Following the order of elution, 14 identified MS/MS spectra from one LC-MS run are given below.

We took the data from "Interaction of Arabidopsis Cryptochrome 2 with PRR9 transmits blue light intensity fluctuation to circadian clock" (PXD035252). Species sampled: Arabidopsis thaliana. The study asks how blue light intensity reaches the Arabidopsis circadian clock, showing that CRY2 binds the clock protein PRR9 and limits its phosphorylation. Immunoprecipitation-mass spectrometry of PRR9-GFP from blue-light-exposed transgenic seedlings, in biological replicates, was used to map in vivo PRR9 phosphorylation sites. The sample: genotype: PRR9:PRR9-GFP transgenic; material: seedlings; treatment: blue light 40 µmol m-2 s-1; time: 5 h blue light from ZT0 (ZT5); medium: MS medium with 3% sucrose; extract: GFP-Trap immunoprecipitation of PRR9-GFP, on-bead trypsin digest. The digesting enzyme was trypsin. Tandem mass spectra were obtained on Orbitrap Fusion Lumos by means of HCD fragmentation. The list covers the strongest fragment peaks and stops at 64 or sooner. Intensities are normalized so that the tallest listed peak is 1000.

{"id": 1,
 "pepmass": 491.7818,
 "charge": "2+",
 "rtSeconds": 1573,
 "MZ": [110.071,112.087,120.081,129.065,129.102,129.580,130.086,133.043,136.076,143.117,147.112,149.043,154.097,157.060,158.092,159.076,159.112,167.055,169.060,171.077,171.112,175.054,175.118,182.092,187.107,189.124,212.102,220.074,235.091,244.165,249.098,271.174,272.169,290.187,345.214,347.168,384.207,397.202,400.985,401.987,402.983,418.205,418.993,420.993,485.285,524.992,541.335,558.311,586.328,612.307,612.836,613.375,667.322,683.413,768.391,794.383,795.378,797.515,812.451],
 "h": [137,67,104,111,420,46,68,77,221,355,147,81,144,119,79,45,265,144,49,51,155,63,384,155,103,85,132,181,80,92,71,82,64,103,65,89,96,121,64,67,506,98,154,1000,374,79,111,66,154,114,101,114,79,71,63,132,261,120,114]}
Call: AVEAAPVTPK (probable)
Formula: C44H75N11O14
Backbone bonds with an ion: 6 of 9
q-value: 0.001
Peak assignments: [(147.112, "y1"), (244.165, "y2"), (345.214, "y3"), (541.335, "y5"), (271.174, "y5^2"), (683.413, "y7"), (812.451, "y8"), (171.112, "b2"), (129.102, "y1-H2O"), (130.086, "y1-NH3"), (143.117, "a2")]

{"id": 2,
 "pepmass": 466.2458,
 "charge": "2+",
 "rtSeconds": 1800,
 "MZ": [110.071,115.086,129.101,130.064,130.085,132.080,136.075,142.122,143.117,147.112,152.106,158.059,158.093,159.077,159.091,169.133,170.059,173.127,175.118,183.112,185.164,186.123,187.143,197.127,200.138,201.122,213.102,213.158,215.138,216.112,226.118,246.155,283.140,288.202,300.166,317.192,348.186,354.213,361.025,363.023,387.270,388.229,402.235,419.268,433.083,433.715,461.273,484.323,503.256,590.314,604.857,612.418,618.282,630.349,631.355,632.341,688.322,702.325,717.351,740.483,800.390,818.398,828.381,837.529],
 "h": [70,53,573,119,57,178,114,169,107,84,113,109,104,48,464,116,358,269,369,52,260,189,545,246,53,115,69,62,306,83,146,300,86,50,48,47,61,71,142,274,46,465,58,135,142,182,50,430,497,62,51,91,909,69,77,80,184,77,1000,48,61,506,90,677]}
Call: LTVDDAAAR (secure)
Formula: C38H66N12O15
Backbone bonds with an ion: 8 of 8
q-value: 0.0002
Peak assignments: [(175.118, "y1"), (246.155, "y2"), (317.192, "y3"), (388.229, "y4"), (503.256, "y5"), (618.282, "y6"), (717.351, "y7"), (818.398, "y8"), (215.138, "b2"), (158.093, "y1-NH3"), (300.166, "y3-NH3"), (800.390, "y8-H2O"), (197.127, "b2-H2O"), (187.143, "a2"), (173.127, "internal-TV-CO"), (183.112, "internal-TV-H2O"), (201.122, "internal-TV")]
Likely interfering peptide: WADGKPQKPVLR (3+, m/z 465.60): y2 288.202, y3 387.270, y4 484.323, y5 612.418, y7 837.529

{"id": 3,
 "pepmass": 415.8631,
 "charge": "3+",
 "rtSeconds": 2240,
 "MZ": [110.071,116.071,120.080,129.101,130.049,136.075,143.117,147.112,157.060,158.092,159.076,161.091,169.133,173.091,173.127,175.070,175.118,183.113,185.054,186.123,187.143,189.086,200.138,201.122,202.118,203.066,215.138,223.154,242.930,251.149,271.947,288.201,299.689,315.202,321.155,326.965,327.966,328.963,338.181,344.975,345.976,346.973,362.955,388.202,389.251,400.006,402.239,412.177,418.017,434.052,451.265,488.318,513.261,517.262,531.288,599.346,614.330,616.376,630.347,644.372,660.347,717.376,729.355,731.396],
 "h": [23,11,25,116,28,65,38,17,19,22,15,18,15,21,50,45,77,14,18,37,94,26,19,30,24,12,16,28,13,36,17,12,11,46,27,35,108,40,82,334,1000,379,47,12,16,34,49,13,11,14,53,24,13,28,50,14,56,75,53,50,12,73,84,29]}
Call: DSEGKDYLYR (probable)
Formula: C54H80N14O20
Backbone bonds with an ion: 6 of 9
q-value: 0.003
Peak assignments: [(175.118, "y1"), (338.181, "y2"), (451.265, "y3"), (614.330, "y4"), (729.355, "y5"), (203.066, "b2"), (158.092, "y1-NH3"), (321.155, "y2-NH3"), (185.054, "b2-H2O"), (175.070, "a2"), (136.075, "imm Y")]
Likely interfering peptide: LSLDSPAK (2+, m/z 415.73): y1 147.112, b2 201.122, y3 315.202, y5 517.262, y6 630.347, y7 717.376

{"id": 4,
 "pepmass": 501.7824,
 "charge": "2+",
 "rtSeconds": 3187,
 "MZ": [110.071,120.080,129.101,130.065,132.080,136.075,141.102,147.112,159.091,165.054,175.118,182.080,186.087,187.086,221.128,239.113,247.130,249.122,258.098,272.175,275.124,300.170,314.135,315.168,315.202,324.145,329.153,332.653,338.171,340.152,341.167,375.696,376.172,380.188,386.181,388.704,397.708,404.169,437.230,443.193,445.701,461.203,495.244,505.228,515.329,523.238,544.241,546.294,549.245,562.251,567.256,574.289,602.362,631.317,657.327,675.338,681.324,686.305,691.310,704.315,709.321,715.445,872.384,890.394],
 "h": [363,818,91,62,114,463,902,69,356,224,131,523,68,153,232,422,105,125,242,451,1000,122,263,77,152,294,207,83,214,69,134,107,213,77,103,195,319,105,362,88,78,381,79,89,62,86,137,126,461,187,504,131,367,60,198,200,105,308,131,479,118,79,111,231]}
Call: ESAISQIVR (probable)
Formula: C42H75N13O15
Backbone bonds with an ion: 4 of 8
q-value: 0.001
Peak assignments: [(175.118, "y1"), (515.329, "y4"), (602.362, "y5"), (715.445, "y6")]

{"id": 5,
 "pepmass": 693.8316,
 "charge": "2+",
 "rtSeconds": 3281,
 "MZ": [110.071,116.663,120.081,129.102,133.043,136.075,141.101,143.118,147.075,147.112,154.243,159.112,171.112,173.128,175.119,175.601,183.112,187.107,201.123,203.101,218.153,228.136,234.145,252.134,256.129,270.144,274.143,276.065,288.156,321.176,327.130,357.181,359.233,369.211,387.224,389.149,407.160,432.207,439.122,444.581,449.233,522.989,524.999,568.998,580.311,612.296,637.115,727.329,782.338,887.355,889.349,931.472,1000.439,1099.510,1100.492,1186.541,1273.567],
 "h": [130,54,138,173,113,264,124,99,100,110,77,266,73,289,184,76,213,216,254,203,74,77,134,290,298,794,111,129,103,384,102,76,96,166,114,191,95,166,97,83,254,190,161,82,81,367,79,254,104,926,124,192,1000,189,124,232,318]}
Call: ISSVLC[Carbamidomethyl]DYQSSK (secure)
Formula: C58H95N15O22S
Backbone bonds with an ion: 11 of 11
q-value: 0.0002
Taxon: Arabidopsis thaliana
Peak assignments: [(147.112, "y1"), (234.145, "y2"), (321.176, "y3"), (449.233, "y4"), (612.296, "y5"), (727.329, "y6"), (887.355, "y7"), (1000.439, "y8"), (1099.510, "y9"), (1186.541, "y10"), (1273.567, "y11"), (201.123, "b2"), (288.156, "b3"), (387.224, "b4"), (129.102, "y1-H2O"), (432.207, "y4-NH3"), (183.112, "b2-H2O"), (270.144, "b3-H2O"), (369.211, "b4-H2O"), (173.128, "a2"), (159.112, "internal-SV-CO"), (187.107, "internal-SV"), (276.065, "internal-C[Carbamidomethyl]D"), (389.149, "internal-LC[Carbamidomethyl]D"), (133.043, "imm C(cam)"), (136.075, "imm Y")]

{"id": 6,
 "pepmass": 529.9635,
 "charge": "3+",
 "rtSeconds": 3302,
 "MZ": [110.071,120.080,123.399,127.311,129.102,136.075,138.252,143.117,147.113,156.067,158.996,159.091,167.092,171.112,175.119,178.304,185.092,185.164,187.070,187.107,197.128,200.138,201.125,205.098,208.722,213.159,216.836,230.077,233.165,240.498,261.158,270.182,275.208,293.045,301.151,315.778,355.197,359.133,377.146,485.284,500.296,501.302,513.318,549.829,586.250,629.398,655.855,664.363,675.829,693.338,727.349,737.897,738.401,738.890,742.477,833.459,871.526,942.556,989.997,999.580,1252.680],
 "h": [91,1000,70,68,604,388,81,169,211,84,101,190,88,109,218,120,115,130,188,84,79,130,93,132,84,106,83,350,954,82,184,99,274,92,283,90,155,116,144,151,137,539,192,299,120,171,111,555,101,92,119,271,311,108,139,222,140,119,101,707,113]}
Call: LFGGDVGAELKPEKK (secure)
Formula: C72H118N18O22
Backbone bonds with an ion: 11 of 14
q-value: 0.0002
Peak assignments: [(147.113, "y1"), (275.208, "y2"), (501.302, "y4"), (629.398, "y5"), (742.477, "y6"), (871.526, "y7"), (942.556, "y8"), (999.580, "y9"), (500.296, "y9^2"), (549.829, "y10^2"), (664.363, "y13^2"), (737.897, "y14^2"), (261.158, "b2"), (129.102, "y1-H2O"), (1252.680, "y12-H2O"), (655.855, "y13-NH3^2"), (233.165, "a2"), (205.098, "internal-FG"), (230.077, "internal-GGD"), (355.197, "internal-KPE"), (377.146, "internal-FGGD"), (120.080, "imm F"), (738.401, "y14^2 isotope")]

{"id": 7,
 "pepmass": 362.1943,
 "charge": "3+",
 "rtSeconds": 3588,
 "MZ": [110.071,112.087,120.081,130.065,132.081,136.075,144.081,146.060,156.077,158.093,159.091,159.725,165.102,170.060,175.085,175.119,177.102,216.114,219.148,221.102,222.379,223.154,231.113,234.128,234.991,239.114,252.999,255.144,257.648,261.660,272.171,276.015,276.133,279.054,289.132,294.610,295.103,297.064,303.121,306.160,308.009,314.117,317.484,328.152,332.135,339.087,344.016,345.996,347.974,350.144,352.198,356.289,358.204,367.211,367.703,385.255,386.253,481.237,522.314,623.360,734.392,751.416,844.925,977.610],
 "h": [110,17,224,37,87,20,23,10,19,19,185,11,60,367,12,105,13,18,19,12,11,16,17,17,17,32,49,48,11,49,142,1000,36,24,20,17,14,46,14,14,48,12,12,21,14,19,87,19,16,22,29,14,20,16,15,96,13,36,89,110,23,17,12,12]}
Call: WFQTHLPR (secure)
Formula: C52H73N15O11
Backbone bonds with an ion: 6 of 7
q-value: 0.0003
Peak assignments: [(175.119, "y1"), (272.171, "y2"), (385.255, "y3"), (522.314, "y4"), (261.660, "y4^2"), (623.360, "y5"), (751.416, "y6"), (158.093, "y1-NH3"), (255.144, "y2-NH3"), (734.392, "y6-NH3"), (367.211, "y6-H2O^2"), (367.703, "y6-NH3^2"), (306.160, "a2"), (352.198, "internal-THL"), (110.071, "imm H"), (112.087, "imm R-NH3"), (120.081, "imm F"), (159.091, "imm W")]

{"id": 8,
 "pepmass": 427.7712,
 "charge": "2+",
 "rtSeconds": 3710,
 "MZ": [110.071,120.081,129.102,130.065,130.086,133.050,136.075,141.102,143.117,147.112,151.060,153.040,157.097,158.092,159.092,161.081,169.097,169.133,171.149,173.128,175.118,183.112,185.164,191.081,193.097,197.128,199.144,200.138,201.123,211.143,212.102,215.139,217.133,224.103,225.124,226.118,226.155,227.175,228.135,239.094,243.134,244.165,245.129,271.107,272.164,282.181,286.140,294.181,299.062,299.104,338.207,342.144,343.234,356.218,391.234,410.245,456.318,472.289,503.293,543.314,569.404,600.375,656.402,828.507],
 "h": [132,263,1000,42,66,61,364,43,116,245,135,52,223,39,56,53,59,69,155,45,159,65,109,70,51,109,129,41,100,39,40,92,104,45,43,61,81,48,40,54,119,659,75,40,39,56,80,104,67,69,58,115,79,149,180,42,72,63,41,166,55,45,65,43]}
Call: GVEILVPK (probable)
Formula: C40H71N9O11
Backbone bonds with an ion: 6 of 7
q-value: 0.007
Peak assignments: [(147.112, "y1"), (244.165, "y2"), (343.234, "y3"), (456.318, "y4"), (569.404, "y5"), (157.097, "b2"), (286.140, "b3"), (130.086, "y1-NH3"), (226.155, "y2-H2O"), (129.102, "a2"), (338.207, "internal-EIL-H2O"), (356.218, "internal-EIL")]

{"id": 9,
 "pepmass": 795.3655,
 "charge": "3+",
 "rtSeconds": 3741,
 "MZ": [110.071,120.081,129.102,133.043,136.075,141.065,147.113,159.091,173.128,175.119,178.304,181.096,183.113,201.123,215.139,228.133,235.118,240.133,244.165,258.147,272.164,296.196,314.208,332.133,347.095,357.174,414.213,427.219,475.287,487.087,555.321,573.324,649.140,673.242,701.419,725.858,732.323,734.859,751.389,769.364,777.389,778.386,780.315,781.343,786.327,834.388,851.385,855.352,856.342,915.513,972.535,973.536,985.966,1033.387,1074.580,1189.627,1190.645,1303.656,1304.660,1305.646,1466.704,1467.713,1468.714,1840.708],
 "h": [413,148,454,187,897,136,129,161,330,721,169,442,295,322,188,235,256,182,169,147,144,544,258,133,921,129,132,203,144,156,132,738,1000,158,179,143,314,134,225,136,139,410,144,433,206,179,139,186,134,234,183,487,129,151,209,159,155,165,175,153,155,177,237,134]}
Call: HPDYC[Carbamidomethyl]ISC[Carbamidomethyl]YSSVDVKPSIEK (probable)
Formula: C103H158N26O35S2
Backbone bonds with an ion: 8 of 19
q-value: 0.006
Peak assignments: [(147.113, "y1"), (573.324, "y5"), (701.419, "y6"), (915.513, "y8"), (235.118, "b2"), (673.242, "b5"), (786.327, "b6"), (1033.387, "b8"), (129.102, "y1-H2O"), (258.147, "y2-H2O"), (332.133, "b3-H2O"), (855.352, "b7-H2O"), (427.219, "internal-PSIE"), (110.071, "imm H"), (133.043, "imm C(cam)"), (136.075, "imm Y")]

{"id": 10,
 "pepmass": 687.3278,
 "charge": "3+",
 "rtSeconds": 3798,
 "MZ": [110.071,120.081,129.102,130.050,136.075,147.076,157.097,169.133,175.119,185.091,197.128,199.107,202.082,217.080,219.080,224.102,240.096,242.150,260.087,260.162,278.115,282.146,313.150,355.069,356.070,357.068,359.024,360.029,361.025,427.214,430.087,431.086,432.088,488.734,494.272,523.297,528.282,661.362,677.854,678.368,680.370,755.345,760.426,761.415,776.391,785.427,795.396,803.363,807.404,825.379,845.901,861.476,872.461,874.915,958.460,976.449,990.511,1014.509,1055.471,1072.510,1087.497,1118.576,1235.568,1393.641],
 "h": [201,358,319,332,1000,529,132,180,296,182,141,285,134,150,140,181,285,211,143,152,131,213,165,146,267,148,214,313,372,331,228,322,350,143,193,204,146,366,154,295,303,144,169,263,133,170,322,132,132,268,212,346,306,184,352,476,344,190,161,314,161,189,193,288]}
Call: AGPSGPSLSAYNYDSNFGKK (probable)
Formula: C91H134N24O31
Backbone bonds with an ion: 8 of 19
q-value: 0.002
Peak assignments: [(680.370, "y6"), (795.396, "y7"), (958.460, "y8"), (1072.510, "y9"), (1235.568, "y10"), (1393.641, "y12"), (845.901, "y15^2"), (313.150, "b4"), (129.102, "y1-H2O"), (1055.471, "y9-NH3"), (807.404, "b10-H2O"), (120.081, "imm F"), (136.075, "imm Y")]

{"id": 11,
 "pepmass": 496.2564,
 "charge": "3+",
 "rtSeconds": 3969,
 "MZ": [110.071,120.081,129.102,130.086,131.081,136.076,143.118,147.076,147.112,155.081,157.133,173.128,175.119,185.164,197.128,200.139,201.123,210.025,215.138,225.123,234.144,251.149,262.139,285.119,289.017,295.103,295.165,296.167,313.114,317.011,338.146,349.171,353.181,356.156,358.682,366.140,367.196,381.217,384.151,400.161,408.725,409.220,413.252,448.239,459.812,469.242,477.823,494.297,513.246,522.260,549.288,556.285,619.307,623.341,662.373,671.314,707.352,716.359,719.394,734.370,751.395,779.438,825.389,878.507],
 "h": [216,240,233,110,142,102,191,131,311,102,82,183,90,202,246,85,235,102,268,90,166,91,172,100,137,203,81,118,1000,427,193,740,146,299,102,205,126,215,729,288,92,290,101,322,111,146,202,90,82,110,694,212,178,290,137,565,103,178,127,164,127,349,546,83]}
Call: SAIHFDPGLTVSDK (secure)
Formula: C66H103N17O22
Backbone bonds with an ion: 10 of 13
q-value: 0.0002
Peak assignments: [(147.112, "y1"), (262.139, "y2"), (349.171, "y3"), (448.239, "y4"), (549.288, "y5"), (662.373, "y6"), (719.394, "y7"), (408.725, "y8^2"), (409.220, "b4"), (556.285, "b5"), (671.314, "b6"), (825.389, "b8"), (129.102, "y1-H2O"), (130.086, "y1-NH3"), (131.081, "a2"), (400.161, "internal-HFD"), (513.246, "internal-IHFD"), (110.071, "imm H"), (120.081, "imm F")]

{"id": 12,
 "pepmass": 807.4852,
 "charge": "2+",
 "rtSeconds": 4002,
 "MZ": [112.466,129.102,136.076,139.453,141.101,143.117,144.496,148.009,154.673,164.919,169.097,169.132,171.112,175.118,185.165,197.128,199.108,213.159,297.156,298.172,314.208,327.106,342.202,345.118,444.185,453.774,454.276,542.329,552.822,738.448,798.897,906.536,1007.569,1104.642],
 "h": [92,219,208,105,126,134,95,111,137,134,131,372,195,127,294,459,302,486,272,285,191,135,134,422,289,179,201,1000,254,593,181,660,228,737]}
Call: LVTPVPTPAPVPAQVK (probable)
Formula: C76H128N18O20
Backbone bonds with an ion: 6 of 15
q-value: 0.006
Peak assignments: [(542.329, "y5"), (738.448, "y7"), (906.536, "y9"), (453.774, "y9^2"), (1104.642, "y11"), (552.822, "y11^2"), (213.159, "b2"), (314.208, "b3"), (129.102, "y1-H2O"), (185.165, "a2"), (141.101, "internal-PA-CO"), (169.097, "internal-PA"), (169.132, "internal-PV-CO"), (171.112, "internal-TP-CO"), (197.128, "internal-PV"), (199.108, "internal-TP"), (297.156, "internal-PAQ"), (454.276, "y9^2 isotope")]

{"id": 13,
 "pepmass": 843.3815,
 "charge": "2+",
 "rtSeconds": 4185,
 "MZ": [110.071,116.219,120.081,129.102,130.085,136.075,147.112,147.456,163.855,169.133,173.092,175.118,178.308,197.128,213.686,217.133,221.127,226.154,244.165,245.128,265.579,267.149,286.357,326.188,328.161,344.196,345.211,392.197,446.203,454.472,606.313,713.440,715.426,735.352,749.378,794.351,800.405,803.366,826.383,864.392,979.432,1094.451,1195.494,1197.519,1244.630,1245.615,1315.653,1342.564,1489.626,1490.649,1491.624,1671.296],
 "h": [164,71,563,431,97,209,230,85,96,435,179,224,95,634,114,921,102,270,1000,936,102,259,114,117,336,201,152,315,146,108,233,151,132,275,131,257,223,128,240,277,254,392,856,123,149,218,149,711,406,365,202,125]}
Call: VPFFTDDEESSSTPK (secure)
Formula: C74H108N16O29
Backbone bonds with an ion: 11 of 14
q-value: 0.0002
Peak assignments: [(147.112, "y1"), (244.165, "y2"), (345.211, "y3"), (606.313, "y6"), (735.352, "y7"), (864.392, "y8"), (979.432, "y9"), (1094.451, "y10"), (1195.494, "y11"), (1342.564, "y12"), (1489.626, "y13"), (197.128, "b2"), (344.196, "b3"), (129.102, "y1-H2O"), (130.085, "y1-NH3"), (226.154, "y2-H2O"), (326.188, "b3-H2O"), (169.133, "a2"), (217.133, "internal-PF-CO"), (245.128, "internal-PF"), (392.197, "internal-PFF"), (120.081, "imm F")]

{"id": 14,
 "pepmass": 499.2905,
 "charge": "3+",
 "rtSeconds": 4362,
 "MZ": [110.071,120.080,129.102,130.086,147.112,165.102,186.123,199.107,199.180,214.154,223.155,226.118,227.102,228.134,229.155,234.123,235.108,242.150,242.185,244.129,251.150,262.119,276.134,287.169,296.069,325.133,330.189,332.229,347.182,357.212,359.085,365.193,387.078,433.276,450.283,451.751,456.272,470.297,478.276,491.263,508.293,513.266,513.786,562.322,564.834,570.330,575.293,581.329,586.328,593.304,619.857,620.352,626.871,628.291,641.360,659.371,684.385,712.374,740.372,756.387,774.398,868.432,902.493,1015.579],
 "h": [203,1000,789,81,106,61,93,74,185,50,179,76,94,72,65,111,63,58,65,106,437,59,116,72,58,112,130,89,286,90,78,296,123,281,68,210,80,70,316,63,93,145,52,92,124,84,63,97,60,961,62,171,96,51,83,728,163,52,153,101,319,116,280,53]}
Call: KDLLDEALLRPGR (probable)
Formula: C65H114N20O20
Backbone bonds with an ion: 6 of 12
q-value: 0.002
Peak assignments: [(165.102, "y3^2"), (456.272, "y8^2"), (513.786, "y9^2"), (570.330, "y10^2"), (626.871, "y11^2"), (684.385, "y12^2"), (244.129, "b2"), (357.212, "b3"), (470.297, "b4"), (226.118, "b2-H2O"), (227.102, "b2-NH3")]
Likely interfering peptide: HLNLDFQLIKDPETGKK (4+, m/z 499.78): y1 147.112, b2 251.150, y3 332.229, b3 365.193, y4 433.276, b4 478.276, y5 562.322, b5 593.304, y6 659.371, b6 740.372, y7 774.398, b7 868.432, y8 902.493, y9 1015.579